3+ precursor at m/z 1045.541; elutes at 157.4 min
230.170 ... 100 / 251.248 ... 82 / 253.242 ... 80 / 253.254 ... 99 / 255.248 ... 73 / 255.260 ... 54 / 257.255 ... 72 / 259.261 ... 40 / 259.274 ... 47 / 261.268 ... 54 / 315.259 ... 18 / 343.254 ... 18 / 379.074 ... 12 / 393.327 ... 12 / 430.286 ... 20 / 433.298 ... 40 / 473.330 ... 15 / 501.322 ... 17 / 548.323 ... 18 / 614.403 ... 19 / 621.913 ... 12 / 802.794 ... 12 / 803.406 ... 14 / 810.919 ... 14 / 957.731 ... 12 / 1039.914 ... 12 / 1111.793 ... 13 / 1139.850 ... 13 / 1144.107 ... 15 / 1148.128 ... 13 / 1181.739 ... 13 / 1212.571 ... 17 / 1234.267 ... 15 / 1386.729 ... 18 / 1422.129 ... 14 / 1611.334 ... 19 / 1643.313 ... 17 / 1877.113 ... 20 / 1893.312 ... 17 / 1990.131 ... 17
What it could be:
1. [TMT6plex]-LSAIYGGTYMLDRPDAEIVYEDGK[TMT6plex], fairly high, 90%
Theoretical neutral mass: 3133.6047 Da
Matched intensity: 24%
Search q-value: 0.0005
Protein match: Rab GDP dissociation inhibitor (MGAL_10B006587, A0A8B6BG90)
Protein's organism: Mytilus galloprovincialis
Observed mass: 3133.601 Da
Residues the ladder does not order: Y5-D12, R13-E21, G23-K24
Assigned peaks: 433.298 [y2] | 548.323 [y3] | 810.919 [y12(2+)] | 343.254 [b1] | 430.286 [b2] | 501.322 [b3] | 614.403 [b4] | 315.259 [a1] | 473.330 [a3] | 230.170 [cleaved tag]

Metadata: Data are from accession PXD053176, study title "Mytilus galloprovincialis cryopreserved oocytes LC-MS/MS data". The sample derives from Mytilus galloprovincialis. Recorded for this sample: material: oocytes; multiplexed conditions: seawater control, DMSO 1.5 M, ethylene glycol 1.5 M, each cryoprotectant with flash freezing or monitored slow freezing; fraction: 4. Proteolysis was carried out with trypsin. The instrument used was LTQ Orbitrap Elite.